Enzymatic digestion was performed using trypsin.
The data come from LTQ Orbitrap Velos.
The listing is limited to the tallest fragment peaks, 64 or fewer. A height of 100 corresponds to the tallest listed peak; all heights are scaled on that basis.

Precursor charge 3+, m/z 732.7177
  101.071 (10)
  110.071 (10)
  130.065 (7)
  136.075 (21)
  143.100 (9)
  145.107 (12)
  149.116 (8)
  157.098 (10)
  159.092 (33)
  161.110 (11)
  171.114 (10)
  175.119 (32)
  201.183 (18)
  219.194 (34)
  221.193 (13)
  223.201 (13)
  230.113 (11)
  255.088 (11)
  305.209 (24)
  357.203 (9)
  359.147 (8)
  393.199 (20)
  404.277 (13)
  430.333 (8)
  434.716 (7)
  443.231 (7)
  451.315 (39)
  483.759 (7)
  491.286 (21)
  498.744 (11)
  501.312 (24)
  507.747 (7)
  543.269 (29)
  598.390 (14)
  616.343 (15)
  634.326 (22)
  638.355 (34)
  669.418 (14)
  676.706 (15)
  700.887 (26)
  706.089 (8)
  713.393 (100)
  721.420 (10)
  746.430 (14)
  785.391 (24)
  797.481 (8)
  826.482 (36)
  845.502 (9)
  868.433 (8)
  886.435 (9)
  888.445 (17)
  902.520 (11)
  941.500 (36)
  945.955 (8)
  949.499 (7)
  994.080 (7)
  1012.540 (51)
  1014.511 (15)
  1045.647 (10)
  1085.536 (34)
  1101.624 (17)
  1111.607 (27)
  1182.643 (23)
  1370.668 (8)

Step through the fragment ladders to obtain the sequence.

Precursor m/z = 732.7177, charge = 3+, neutral mass = 2195.131 Da.

y series, read from the C-terminus, starting from water plus a proton (19.018):
y1 175.119: +156.101 = R
y 501.312: +326.193 = residues left unassigned
y 616.343: +115.031 = D
y 713.393: +97.050 = P
y 826.482: +113.089 = L/I
y 941.500: +115.018 = D
y 1012.540: +71.040 = A
y 1111.607: +99.067 = V
y 1182.643: +71.036 = A
MH+ minus the last y ion: 1013.50 = residues left unassigned

b series from the N-terminal end, starting value H+ (1.007):
b1 491.286: +490.279 = W with the terminal +304.21
b2 638.355: +147.069 = F
b3 785.391: +147.036 = M(+15.99)
b4 886.435: +101.044 = T
b5 1014.511: +128.076 = Q
b6 1085.536: +71.025 = A
b 1370.668: +285.132 = a gap that could be E + R, or V + W

What the steps support is [iTRAQ8plex]-WFM[Oxidation]TQAVADLPD{326.193}R; they leave the rest open. Mass does not tell L from I, so L stands for either.

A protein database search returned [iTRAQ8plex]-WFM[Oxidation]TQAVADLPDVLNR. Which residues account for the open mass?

- VLN: calculated 326.195, observed 326.193
Peptide mass: 2195.135 Da (calculated).

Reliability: confident, 99%
Peak labels:
ion	m/z
imm(Q)	101.07
imm(W)	159.09
AV internal	171.11
y1	175.12
TQ internal	230.11
whole tag	305.21
y6 2+	357.20
b1	491.29
y4	501.31
y5	616.34
b2	638.36
y6	713.39
b3	785.39
y7	826.48
b4-H2O	868.43
b4	886.44
y8	941.50
y9	1012.54
b5	1014.51
b6	1085.54
y10	1111.61
y11	1182.64
b9	1370.67